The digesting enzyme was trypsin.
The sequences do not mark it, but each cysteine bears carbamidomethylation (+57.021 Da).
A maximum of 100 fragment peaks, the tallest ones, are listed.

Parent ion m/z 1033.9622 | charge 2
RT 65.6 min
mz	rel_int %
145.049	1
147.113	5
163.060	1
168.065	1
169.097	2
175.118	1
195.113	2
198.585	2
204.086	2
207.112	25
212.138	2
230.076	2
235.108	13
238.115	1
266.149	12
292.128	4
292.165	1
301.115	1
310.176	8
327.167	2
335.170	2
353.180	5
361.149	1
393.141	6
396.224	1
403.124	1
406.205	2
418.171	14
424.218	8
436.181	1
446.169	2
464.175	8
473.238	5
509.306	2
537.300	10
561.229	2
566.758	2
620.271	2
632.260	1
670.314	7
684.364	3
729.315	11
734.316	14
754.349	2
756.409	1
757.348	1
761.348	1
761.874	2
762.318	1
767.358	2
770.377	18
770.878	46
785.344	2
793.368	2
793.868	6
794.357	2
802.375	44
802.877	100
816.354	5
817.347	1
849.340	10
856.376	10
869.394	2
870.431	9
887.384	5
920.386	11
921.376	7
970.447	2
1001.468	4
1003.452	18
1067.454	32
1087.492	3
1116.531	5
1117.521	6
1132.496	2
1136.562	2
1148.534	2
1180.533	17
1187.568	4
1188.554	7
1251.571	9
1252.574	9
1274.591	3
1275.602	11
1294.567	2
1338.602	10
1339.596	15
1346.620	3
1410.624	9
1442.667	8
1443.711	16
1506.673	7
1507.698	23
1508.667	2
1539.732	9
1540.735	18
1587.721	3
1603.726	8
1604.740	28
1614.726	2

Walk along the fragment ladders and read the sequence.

The 2+ precursor ion, m/z 1033.9622, has neutral mass 2065.910 Da.

In the y series, reading runs from the C-terminus and begins at water plus a proton (19.018):
y1 147.113: +128.095 = K
y2 310.176: +163.063 = Y
y3 473.238: +163.062 = Y
y4 620.271: +147.033 = M(+15.99)
y5 734.316: +114.045 = N
y6 849.340: +115.024 = D
y7 920.386: +71.046 = A
y8 1067.454: +147.068 = F
y9 1180.533: +113.079 = L/I
y10 1251.571: +71.038 = A
y11 1338.602: +87.031 = S
y13 1506.673: +168.071 = possibly A + P
y14 1603.726: +97.053 = P
What is left from the last y ion to MH+: 463.19 = a gap that this step does not resolve

For the b series, read from the N-terminus and start from a proton (1.007):
b2 235.108: +234.101 = possibly A + Y, or F + S, or H + P
b3 292.128: +57.020 = G
b5 464.175: +172.047 = possibly D + G
b6 561.229: +97.054 = P
b8 729.315: +168.086 = possibly A + P
b9 816.354: +87.039 = S
b10 887.384: +71.030 = A

These steps get as far as [234.101 Da]G[172.047 Da]P[168.086 Da]SALFADNM[Oxidation]YYK, leaving the gaps open. Leu and Ile weigh the same, so both are written L.

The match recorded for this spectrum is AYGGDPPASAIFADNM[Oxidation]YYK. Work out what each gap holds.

Gap 234.101 -> AY (234.100)
Gap 172.047 -> GD (172.048)
Gap 168.086 -> PA (168.090)
Total: 2065.909 Da calculated, 2065.910 Da from the precursor.

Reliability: 99%
Ions assigned:
802.375,y14^2
1067.454,y8
207.112,a2
1003.452,y8-CH4SO
770.377,y14-CH4SO^2
1180.533,y9
1339.596,y11 13C
734.316,y5
235.108,b2
266.149,PPA internal
920.386,y7
729.315,b8
849.340,y6
537.300,PPASAI internal
1338.602,y11
1252.574,y10 13C
1251.571,y10
464.175,b5
1603.726,y14
310.176,y2
424.218,PPASA internal
670.314,y5-CH4SO
1506.673,y13
793.868,y14-NH3^2
393.141,YGGD internal
887.384,b10
816.354,b9
147.113,y1
353.180,PPAS internal
1116.531,y9-CH4SO
473.238,y3
292.128,b3
1187.568,y10-CH4SO
793.368,y14-H2O^2
327.167,PASA internal
785.344,y6-CH4SO
230.076,GGD internal
446.169,b5-H2O
561.229,b6
620.271,y4
301.115,ADN internal
292.165,y2-H2O
436.181,a5